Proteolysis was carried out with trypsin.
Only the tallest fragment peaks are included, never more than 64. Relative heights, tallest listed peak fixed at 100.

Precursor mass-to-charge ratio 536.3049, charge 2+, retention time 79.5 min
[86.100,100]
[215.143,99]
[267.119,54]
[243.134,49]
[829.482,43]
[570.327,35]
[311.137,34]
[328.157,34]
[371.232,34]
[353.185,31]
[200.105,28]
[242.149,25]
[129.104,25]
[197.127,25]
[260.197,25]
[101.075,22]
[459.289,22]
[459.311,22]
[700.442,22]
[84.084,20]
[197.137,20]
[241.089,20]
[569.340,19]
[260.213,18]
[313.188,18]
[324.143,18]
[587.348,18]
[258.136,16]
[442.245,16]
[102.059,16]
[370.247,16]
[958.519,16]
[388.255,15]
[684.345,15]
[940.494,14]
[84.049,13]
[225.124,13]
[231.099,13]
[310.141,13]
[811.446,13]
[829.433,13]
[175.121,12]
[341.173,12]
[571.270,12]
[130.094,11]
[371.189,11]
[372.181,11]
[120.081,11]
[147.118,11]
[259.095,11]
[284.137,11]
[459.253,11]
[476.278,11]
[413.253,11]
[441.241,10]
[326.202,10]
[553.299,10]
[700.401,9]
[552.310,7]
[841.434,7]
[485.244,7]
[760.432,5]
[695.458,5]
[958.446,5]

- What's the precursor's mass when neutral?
  It is 1070.595 Da, since (m/z − 1.00728) × 2 gives that value.

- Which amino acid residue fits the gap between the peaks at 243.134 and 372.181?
  The spacing comes out at 129.047. That corresponds to glutamate (E), residue mass 129.043.

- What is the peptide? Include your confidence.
  LEEIQAQLK
Conf.: 0.99
Competing matches: none found

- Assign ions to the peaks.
  a2 = 215.143, b2-H2O = 225.124, b2 = 243.134, y2 = 260.197, IQA internal = 313.188, y3-H2O = 370.247, EIQ internal = 371.189, y3-NH3 = 371.232, b3 = 372.181, y3 = 388.255, y4 = 459.289, y5-NH3 = 570.327, y5 = 587.348, b6 = 684.345, y6 = 700.442, y7 = 829.482, y8-H2O = 940.494, y8 = 958.519

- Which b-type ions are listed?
  b2, b3 and b6.

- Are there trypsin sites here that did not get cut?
  No.

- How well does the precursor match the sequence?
  Using the theoretical m/z of 536.3059, one obtains an error of -1.8 ppm.

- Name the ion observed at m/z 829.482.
  That peak, m/z 829.482, is y7: the last 7 residues (EIQAQLK), charge 1+.